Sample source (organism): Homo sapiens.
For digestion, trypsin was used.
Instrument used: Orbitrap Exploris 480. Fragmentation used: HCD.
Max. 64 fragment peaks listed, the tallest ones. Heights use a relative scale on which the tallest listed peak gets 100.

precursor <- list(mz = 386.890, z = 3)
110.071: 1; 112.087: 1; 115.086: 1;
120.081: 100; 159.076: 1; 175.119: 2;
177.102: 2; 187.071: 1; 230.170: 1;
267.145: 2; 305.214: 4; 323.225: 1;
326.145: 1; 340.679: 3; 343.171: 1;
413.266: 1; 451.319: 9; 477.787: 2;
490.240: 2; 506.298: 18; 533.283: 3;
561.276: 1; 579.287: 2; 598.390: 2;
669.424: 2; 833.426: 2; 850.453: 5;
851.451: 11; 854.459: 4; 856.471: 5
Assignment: FGERAFK(tmtpro)
ID confidence: 99%
Mods: a TMTpro tag on K7
Share of listed intensity explained: 79%
Backbone bonds with an ion: 6 of 6
Protein match: Albumin (ALB, P02768)
Residues: 230-236
Marked peaks:
112.087,imm(R-NH3)
120.081,imm(F)
159.076,int(GE-CO)
177.102,a2
187.071,int(GE)
305.214,tag ion
343.171,int(GER)
413.266,y4++
451.319,y1
477.787,y5++
490.240,b4
506.298,y6++
533.283,a5
561.276,b5
598.390,y2
669.424,y3